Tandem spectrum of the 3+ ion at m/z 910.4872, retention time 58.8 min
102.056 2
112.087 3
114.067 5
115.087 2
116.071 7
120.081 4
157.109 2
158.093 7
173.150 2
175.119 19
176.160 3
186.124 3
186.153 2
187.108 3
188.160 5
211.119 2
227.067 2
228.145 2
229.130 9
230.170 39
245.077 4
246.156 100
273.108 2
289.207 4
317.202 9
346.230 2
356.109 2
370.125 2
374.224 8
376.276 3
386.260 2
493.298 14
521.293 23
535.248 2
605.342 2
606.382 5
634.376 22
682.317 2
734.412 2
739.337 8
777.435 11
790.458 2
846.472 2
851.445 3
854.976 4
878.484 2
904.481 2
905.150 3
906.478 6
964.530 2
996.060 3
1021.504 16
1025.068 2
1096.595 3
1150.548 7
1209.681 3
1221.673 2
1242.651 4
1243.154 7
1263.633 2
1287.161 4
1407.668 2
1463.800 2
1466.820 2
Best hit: (+229.16)-SGFIE(+14.02)EDELGSILK(+229.16)GFSSDAR - fairly confident, 90%
Modifications: a TMT 6/10/11-plex tag on the N-terminus, methylation on E5 and a TMT 6/10/11-plex tag on K14 | Chemical formula: C115[13C]8H195N27[15N]2O40 | Theoretical neutral mass: 2728.4325 Da | Mass error: +2.7 ppm | Cleavages seen: 16 of 20 | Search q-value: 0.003 | From protein: Parvalbumin alpha (Pvalb, P32848) | Position in protein: 56-76 | Neutral mass: 2728.440 Da | Residues whose order the peaks leave open: G10-I12, S17-D19
Matched peaks: E immonium 102.056, R-NH3 immonium 112.087, F immonium 120.081, y(1)-H2O 157.109, y(1)-NH3 158.093, y(1) 175.119, int. ED-H2O 227.067, y(2)-H2O 228.145, y(2)-NH3 229.130, tag ion 230.170, int. ED 245.077, y(2) 246.156, int. E(+14.02)E 273.108, a(1) 289.207, b(1) 317.202, a(2) 346.230, b(2) 374.224, a(3) 493.298, b(3) 521.293, y(5) 535.248, y(9)++ 605.342, a(4) 606.382, b(4) 634.376, y(6) 682.317, y(7) 739.337, b(5) 777.435, y(13)++ 790.458, y(14)++ 854.976, a(6) 878.484, precursor-H2O+++ 904.481, b(6) 906.478, b(14)++ 996.060, b(7) 1021.504, y(8) 1096.595, b(8) 1150.548, y(9) 1209.681, b(19)++ 1242.651, b(19)++ M+1 1243.154, b(9) 1263.633, y(12) 1466.820

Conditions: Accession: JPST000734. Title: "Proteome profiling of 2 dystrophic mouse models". In terms of species, the sample is from Mus musculus. Digestion protease: trypsin. Fragmentation was carried out by HCD, with Q Exactive as the instrument.